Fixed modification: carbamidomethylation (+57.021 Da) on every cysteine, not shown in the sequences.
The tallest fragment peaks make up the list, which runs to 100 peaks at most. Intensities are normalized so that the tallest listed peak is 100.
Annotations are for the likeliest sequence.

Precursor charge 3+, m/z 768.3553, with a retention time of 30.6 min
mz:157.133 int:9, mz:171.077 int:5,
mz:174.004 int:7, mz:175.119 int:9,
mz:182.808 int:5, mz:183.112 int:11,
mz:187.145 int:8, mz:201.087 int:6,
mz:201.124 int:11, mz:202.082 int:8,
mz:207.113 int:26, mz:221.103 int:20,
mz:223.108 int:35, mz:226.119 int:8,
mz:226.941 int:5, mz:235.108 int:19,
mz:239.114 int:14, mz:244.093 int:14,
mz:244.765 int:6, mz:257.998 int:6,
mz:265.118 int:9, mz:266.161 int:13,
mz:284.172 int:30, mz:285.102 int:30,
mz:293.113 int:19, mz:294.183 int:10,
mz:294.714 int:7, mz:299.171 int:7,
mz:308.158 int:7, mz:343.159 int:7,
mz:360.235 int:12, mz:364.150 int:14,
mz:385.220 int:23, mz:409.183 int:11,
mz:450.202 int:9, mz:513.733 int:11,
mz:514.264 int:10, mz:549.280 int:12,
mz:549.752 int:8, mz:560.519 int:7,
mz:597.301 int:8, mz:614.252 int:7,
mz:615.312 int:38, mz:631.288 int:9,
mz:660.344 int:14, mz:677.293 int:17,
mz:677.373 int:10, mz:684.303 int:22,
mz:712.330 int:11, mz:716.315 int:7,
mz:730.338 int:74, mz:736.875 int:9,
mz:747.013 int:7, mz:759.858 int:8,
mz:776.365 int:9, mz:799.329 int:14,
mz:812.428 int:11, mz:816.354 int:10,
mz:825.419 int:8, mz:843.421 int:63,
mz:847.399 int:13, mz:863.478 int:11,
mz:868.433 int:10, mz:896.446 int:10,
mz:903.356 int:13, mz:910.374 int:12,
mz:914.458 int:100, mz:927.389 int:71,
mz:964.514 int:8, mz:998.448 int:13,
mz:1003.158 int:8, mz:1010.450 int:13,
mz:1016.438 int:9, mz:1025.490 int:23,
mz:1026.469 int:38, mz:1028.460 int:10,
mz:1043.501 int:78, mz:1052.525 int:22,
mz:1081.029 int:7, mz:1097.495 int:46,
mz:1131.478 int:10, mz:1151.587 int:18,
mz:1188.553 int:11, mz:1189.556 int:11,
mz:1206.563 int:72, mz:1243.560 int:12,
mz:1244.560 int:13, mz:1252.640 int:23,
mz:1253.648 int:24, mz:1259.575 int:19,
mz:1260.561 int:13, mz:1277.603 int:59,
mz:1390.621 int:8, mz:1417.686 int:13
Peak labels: 284.172 [y2 +HK], 385.220 [y3 +T], 514.264 [y4 +E], 615.312 [y5 +T], 308.158 [y5^2], 730.338 [y6 +D], 843.421 [y7 +L], 914.458 [y8 +A], 1043.501 [y9 +E], 1206.563 [y10 +Y], 1277.603 [y11 +A], 684.303 [b6], 799.329 [b7 +D], 927.389 [b8 +Q], 513.733 [b9^2 +V], 1097.495 [b10 +A], 1260.561 [b11 +Y], 1010.450 [b18^2], 266.161 [y2-H2O], 597.301 [y5-H2O], 712.330 [y6-H2O], 825.419 [y7-H2O], 896.446 [y8-H2O], 1025.490 [y9-H2O], 1188.553 [y10-H2O], 223.108 [a2], 201.087 [internal EA], 207.113 [internal AY-CO], 221.103 [internal TH-H2O], 235.108 [internal AY], 239.114 [internal TH], 244.093 [internal DQ], 265.118 [internal YE-CO], 293.113 [internal YE], 299.171 [internal QVA], 343.159 [internal DQV], 364.150 [internal AYE], 1189.556 [y10-H2O 13C]
Rank 1: SYKSSMDQVAYEALDTETHK
Conf.: confident, 99%
Formula: C98H151N25O37S
Calculated mass: 2302.0423 Da
Cleavages seen: 13 of 19
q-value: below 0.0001
Source protein: Lipid/polyisoprenoid-binding YceI-like domain-containing protein (Fjoh_1781, A5FJ05)
Position in protein: 83-102
Taxon: Flavobacterium johnsoniae
Residues whose order the peaks leave open: S1-M6, H19-K20
Another precursor seems to contribute: M[Oxidation]HTVSSEDLNLFK, charge 2, m/z 768.87; its peaks: 285.102 [b2], 294.183 [y2], 903.356 [b8], 1016.438 [b9], 1052.525 [y9], 1243.560 [b11], 1252.640 [y11]

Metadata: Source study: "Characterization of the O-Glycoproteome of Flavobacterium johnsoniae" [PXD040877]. Organism of origin: Flavobacterium johnsoniae UW101. The sample: strain: UW101; extract: SDS-PAGE gel bands, trypsin digest. Digestion of the proteins employed trypsin. Acquisition instrument: Orbitrap Fusion Lumos.